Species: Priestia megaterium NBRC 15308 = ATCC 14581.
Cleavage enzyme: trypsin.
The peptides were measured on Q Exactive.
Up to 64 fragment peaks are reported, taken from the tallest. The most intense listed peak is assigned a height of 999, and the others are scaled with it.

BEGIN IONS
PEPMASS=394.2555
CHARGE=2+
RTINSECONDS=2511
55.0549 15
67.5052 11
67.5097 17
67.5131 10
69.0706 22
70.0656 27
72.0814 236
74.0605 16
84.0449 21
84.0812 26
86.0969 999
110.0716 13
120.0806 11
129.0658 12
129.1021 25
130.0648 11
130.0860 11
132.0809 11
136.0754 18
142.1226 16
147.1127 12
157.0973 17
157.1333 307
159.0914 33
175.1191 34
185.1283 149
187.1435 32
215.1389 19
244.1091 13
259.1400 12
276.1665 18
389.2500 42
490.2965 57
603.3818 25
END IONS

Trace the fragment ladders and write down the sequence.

With m/z 394.2555 and charge 2+, the precursor has a neutral mass of 786.496 Da.

y ladder (C-terminus first), start = water + proton (19.018):
y1 175.1191: +156.1013 = R
y2 276.1665: +101.0474 = T
y3 389.2500: +113.0835 = L/I
y4 490.2965: +101.0465 = T
y5 603.3818: +113.0853 = L/I
Final y -> MH+: 184.12 = possibly A + L/I (order not shown)

From these steps alone: [gap 184.12]LTLTR. L stands for leucine or isoleucine, which have the same mass.

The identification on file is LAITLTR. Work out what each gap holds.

LA accounts for the 184.12 gap (calc. 184.121).
Peptide mass: 786.496 Da (calculated).

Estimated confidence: secure
Fragment annotation: immonium T at 74.06, immonium L/I at 86.10, a2 at 157.13, y1 at 175.12, b2 at 185.13, internal-IT-CO at 187.14, internal-IT at 215.14, y2-NH3 at 259.14, y2 at 276.17, y3 at 389.25, y4 at 490.30, y5 at 603.38